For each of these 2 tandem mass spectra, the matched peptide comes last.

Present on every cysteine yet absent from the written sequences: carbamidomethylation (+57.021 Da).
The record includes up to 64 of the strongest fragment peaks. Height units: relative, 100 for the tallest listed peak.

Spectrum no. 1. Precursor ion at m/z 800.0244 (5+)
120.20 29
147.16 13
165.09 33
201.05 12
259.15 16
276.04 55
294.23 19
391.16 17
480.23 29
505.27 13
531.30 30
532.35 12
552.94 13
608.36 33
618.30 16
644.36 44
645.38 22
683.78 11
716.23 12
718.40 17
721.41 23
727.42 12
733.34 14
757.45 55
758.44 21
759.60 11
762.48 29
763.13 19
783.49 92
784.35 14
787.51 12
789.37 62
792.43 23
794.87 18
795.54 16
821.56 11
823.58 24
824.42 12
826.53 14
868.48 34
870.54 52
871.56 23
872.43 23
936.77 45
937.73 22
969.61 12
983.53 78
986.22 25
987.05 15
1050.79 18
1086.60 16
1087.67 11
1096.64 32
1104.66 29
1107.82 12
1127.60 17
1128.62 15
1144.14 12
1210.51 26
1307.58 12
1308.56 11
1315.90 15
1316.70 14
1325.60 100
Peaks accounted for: y4 531.30, y5 644.36, y6 757.45, y7 870.54, y8 969.61, b2 201.05, b8 826.53, b10 1086.60, b11^2+ 608.36, b14^2+ 794.87, b15^2+ 823.58, b17^2+ 936.77, b18^2+ 986.22, b19^2+ 1050.79, b20^2+ 1107.82, b24^2+ 1315.90, y10 or y21^2+ 1127.60, immonium F 120.20, y4 isotope 532.35, y5 isotope 645.38, y6 isotope 758.44, y7 isotope 871.56, b10 isotope 1087.67
Top candidate: SLLGKDVLFLKDCVGPEVENACANPAAGTVILLENLR [98%]
Modified residues: only the fixed ones
Calculated mass: 3995.0860 Da
Cleavages seen: 16 of 36
Protein match: Phosphoglycerate kinase 1 (Pgk1, P09411)

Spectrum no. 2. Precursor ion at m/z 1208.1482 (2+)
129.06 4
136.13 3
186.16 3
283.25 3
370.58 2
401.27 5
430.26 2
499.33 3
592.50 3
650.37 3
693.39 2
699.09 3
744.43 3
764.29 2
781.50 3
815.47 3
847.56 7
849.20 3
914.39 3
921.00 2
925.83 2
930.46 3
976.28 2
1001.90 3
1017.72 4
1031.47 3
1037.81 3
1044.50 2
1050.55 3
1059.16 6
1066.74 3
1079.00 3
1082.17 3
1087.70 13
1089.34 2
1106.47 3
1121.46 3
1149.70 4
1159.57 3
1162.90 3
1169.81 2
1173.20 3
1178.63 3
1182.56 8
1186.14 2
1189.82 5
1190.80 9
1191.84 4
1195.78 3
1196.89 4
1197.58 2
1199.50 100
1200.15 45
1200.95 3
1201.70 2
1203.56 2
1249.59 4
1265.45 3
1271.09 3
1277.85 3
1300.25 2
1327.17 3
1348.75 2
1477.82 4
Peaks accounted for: y3 401.27, y7 847.56, y12 1348.75, y13 1477.82, y19^2+ 1059.16, y20^2+ 1087.70, y4-NH3 499.33, b10-NH3 1050.55, b11-NH3 1149.70, parent-H2O^2+ 1199.50
Top candidate: QLGPGKKNDEVSSLDAFLDLIR [90%]
Modified residues: none
Calculated mass: 2414.2805 Da
Cleavages seen: 6 of 21
Protein match: Excitatory amino acid transporter 2 (Slc1a2, P43006)

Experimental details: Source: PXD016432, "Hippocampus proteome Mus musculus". Taxonomy: Mus musculus. enzyme=trypsin. Acquired on Orbitrap Fusion ETD with HCD. Expect fragment mass errors of up to 0.5 m/z.